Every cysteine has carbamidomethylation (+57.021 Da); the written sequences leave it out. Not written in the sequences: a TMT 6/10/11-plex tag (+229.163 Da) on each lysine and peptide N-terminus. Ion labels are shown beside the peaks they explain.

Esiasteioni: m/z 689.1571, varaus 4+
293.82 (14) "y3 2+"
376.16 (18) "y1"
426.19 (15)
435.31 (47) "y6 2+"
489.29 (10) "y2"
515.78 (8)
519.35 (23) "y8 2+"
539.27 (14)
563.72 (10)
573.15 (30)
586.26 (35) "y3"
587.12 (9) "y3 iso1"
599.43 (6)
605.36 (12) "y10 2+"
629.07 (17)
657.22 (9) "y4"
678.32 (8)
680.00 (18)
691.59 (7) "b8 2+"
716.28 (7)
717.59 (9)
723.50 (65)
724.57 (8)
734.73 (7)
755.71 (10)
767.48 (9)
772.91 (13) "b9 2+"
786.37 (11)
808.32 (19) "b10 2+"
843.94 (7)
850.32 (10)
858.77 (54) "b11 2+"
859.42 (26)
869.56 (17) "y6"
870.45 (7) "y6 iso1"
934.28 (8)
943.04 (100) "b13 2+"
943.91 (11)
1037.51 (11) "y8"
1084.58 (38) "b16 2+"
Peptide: DLKPENLLYATPAPDAPLK - confident
PTMs: only the fixed ones; Matched intensity: 58%; Bond coverage: 9 of 18; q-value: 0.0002; Protein match: Calcium/calmodulin-dependent protein kinase type IV (CAMK4, Q16566); Organism: Homo sapiens; Neutral mass: 2752.599 Da

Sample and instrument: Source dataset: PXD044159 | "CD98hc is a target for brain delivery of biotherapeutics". Species sampled: Homo sapiens. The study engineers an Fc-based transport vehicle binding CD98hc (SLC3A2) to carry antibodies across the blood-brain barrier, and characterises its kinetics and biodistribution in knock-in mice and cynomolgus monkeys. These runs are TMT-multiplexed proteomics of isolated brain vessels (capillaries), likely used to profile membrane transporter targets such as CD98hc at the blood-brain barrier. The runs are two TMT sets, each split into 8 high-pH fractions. Protease: trypsin. Tandem mass spectra were obtained on Orbitrap Fusion by means of CID fragmentation. Fragment tolerance: 0.5 m/z.